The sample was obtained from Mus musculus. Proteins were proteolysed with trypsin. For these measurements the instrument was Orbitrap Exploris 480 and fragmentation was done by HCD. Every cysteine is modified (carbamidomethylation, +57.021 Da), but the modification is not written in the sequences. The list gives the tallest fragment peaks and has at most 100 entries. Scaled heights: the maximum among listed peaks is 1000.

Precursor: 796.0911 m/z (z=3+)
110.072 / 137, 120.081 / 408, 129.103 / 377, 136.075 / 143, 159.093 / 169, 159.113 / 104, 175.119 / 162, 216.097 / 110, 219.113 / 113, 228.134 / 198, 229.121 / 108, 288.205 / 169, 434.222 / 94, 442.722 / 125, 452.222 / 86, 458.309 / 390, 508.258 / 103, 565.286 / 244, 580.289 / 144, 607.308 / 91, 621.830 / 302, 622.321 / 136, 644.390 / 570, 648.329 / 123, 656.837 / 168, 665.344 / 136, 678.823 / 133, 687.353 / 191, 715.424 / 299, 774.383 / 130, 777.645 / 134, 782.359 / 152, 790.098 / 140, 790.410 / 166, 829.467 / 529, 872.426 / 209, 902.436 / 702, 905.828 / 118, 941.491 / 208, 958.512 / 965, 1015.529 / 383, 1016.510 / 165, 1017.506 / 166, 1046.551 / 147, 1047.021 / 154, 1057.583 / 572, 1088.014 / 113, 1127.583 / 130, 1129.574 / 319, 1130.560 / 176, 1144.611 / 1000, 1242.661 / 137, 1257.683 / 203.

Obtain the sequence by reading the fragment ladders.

Converting the precursor at m/z 796.0911 (3+) to neutral mass gives 2385.251 Da.

In the y series, reading runs from the C-terminus and begins at water plus a proton (19.018):
y1 175.119: +156.101 = R
y2 288.205: +113.086 = L/I
y4 458.309: +170.104 = a gap consistent with A + V, or G + L/I
y5 644.390: +186.081 = W
y6 715.424: +71.034 = A
y7 829.467: +114.043 = N
y8 958.512: +129.045 = E
y9 1057.583: +99.071 = V
y10 1144.611: +87.028 = S
y11 1257.683: +113.072 = L/I
From the last y ion to the intact peptide (MH+): 1128.58 = an unassigned stretch

b ladder, starting at 1.007 for a proton, read from the N-terminus:
b 687.353: +686.346 = an unassigned stretch
b 774.383: +87.030 = S
b 902.436: +128.053 = Q
b 1015.529: +113.093 = L/I
b 1129.574: +114.045 = N
b 1242.661: +113.087 = L/I

Reading, N- to C-terminus: <686.346>SQLNLSVENAW<170.104>LR (unresolved stretches are given as masses). Any L could be I.

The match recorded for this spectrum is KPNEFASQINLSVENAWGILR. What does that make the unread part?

686.346 Da is KPNEFA, whose residues add up to 686.339.
170.104 Da is GI, whose residues add up to 170.106.
Calculated mass 2385.244 Da; observed 2385.251 Da.

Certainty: 0.99
Marked peaks:
ion	m/z
immonium F	120.081
immonium W	159.093
y1	175.119
internal-SQ	216.097
internal-FA	219.113
internal-IN	228.134
y2	288.205
b8-H2O++	442.722
b4-NH3	452.222
y4	458.309
b9++	508.258
b10++	565.286
b11++	621.830
y5	644.390
b12-NH3++	656.837
b12++	665.344
b6	687.353
y6	715.424
b7	774.383
precursor-H2O+++	790.098
precursor-NH3+++	790.410
y7	829.467
b8	902.436
y8-NH3	941.491
y8	958.512
b9	1015.529
y9	1057.583
y10-NH3	1127.583
b10	1129.574
y10	1144.611
b11	1242.661
y11	1257.683